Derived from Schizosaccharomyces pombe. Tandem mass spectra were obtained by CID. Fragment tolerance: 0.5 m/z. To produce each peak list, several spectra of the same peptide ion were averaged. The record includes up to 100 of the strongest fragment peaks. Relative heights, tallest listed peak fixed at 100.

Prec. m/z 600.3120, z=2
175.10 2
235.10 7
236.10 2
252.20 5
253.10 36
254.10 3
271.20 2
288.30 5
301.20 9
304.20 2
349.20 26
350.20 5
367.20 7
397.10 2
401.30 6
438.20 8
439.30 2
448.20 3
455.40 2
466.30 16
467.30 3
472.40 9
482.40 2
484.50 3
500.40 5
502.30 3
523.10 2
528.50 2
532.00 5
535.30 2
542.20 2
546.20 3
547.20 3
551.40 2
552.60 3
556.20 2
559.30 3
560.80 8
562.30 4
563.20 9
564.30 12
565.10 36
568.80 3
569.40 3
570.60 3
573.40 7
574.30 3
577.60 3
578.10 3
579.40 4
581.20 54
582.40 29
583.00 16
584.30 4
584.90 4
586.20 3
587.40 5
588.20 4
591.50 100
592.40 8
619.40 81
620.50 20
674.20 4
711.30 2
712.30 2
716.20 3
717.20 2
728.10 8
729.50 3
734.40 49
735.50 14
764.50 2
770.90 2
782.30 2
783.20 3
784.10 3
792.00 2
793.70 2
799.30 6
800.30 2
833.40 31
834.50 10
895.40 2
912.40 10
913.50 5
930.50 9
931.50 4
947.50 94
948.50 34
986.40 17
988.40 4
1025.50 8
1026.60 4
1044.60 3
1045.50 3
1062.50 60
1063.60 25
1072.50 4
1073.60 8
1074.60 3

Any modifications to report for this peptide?
No reportable modification.

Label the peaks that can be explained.
175.10 (y1+ +R), 288.30 (y2+ +I), 401.30 (y3+ +I), 472.40 (y4+ +A), 619.40 (y5+ +F), 734.40 (y6+ +D), 833.40 (y7+ +V), 947.50 (y8+ +N), 1062.50 (y9+ +D), 253.10 (b2+ +HD), 367.20 (b3+ +N), 466.30 (b4+ +V), 581.20 (b5+ +D), 799.30 (b7+ +FA), 912.40 (b8+ +I), 1025.50 (b9+ +I), 271.20 (y2-NH3+), 930.50 (y8-NH3+), 1044.60 (y9-H2O+), 1045.50 (y9-NH3+), 235.10 (b2-H2O+), 349.20 (b3-H2O+), 448.20 (b4-H2O+), 563.20 (b5-H2O+), 711.30 (b6-NH3+), 782.30 (b7-NH3+), 895.40 (b8-NH3+), 438.20 (a4+), 591.50 (precursor-H2O++), 467.30 (b4+ M+1), 620.50 (y5+ M+1), 735.50 (y6+ M+1), 800.30 (b7+ M+1), 834.50 (y7+ M+1), 913.50 (b8+ M+1), 931.50 (y8-NH3+ M+1), 948.50 (y8+ M+1), 1026.60 (b9+ M+1), 1063.60 (y9+ M+1)

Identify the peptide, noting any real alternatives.
HDNVDFAIIR
Match confidence: high

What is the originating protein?
Isocitrate dehydrogenase [NAD] subunit 1, mitochondrial (idh1, O13696), residues 128 to 137.